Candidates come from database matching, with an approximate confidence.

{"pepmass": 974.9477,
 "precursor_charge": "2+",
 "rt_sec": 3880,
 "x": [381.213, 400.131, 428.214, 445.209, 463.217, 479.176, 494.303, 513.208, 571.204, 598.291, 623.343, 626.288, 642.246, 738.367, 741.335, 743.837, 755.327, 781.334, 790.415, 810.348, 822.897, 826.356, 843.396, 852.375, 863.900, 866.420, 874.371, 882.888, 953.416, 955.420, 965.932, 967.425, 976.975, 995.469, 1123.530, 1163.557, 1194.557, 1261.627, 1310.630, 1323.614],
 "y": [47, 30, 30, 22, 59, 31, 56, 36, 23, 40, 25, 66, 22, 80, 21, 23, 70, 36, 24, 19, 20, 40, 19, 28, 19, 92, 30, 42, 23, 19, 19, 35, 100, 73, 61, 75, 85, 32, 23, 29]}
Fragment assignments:
m/z 866.420: y_7
m/z 1194.557: y_10
m/z 738.367: y_6
m/z 995.469: y_8
m/z 755.327: b_6
m/z 626.288: b_5
m/z 1123.530: y_9
m/z 463.217: b_4
m/z 494.303: y_4
m/z 381.213: y_3
m/z 882.888: y_14^2+
m/z 598.291: a_5
m/z 826.356: b_7
m/z 479.176: int(DYEA)
m/z 874.371: y_14-NH3^2+
m/z 1323.614: y_11
m/z 623.343: y_5
m/z 743.837: y_12^2+
m/z 571.204: int(YDYE)
m/z 445.209: b_4-H2O
m/z 965.932: parent-H2O^2+
Top candidate: ALYDYEAQEQDELSFK
Confidence: high, 99%
Molecular formula: C87H125N19O32; Mass error: +3.6 ppm; Intensity explained: 62%; Stretches of unproven order: A1-L2, Y3-D4, S14-K16

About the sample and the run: Taxonomy: Adineta vaga. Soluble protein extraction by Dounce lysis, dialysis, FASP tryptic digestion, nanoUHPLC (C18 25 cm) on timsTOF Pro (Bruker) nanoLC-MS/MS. Sample conditions: material: whole animal soluble protein extract. Proteins were cut into peptides with trypsin. The experiment used timsTOF Pro as its mass spectrometer.